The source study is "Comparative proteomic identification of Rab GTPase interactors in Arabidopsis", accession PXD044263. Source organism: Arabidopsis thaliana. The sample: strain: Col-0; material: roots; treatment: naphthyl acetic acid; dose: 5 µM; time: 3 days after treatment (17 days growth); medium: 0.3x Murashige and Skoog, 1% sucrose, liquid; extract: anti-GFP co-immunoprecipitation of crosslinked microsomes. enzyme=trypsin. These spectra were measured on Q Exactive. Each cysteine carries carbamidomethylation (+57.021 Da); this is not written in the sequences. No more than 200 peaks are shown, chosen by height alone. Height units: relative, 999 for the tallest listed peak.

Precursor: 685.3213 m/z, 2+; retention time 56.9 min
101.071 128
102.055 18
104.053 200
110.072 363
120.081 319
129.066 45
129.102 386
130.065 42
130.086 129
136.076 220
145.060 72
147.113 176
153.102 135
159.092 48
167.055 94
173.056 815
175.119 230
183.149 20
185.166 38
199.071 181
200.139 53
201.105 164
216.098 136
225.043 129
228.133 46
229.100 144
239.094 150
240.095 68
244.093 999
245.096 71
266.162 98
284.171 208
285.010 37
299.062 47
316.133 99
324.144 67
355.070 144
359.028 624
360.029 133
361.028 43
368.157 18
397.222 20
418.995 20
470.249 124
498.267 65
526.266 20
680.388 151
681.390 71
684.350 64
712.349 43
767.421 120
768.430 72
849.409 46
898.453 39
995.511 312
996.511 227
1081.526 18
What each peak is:
- 101.07: internal-GA-CO
- 104.05: immonium M
- 110.07: immonium H
- 129.07: internal-GA
- 129.10: y1-H2O
- 130.09: y1-NH3
- 145.06: a2
- 147.11: y1
- 159.09: immonium W
- 173.06: b2
- 201.11: internal-MP-CO
- 216.10: a3
- 229.10: internal-MP
- 244.09: b3
- 245.10: b3 isotope
- 266.16: y2-H2O
- 284.17: y2
- 316.13: internal-PMS
- 324.14: internal-WH
- 397.22: internal-PLW
- 470.25: y3
- 498.27: y8++
- 526.27: internal-PMSPL
- 680.39: y5
- 681.39: y5 isotope
- 712.35: internal-PMSPLW
- 767.42: y6
- 768.43: y6 isotope
- 898.45: y7
- 995.51: y8
- 996.51: y8 isotope
Hits: {"DGAMPMSPLWHK": "99%"}
Mass error: -2.8 ppm | Intensity explained: 66% | Bonds covered: 9 of 11 | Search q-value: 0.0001 | Residues the ladder does not order: D1-G2, P8-L9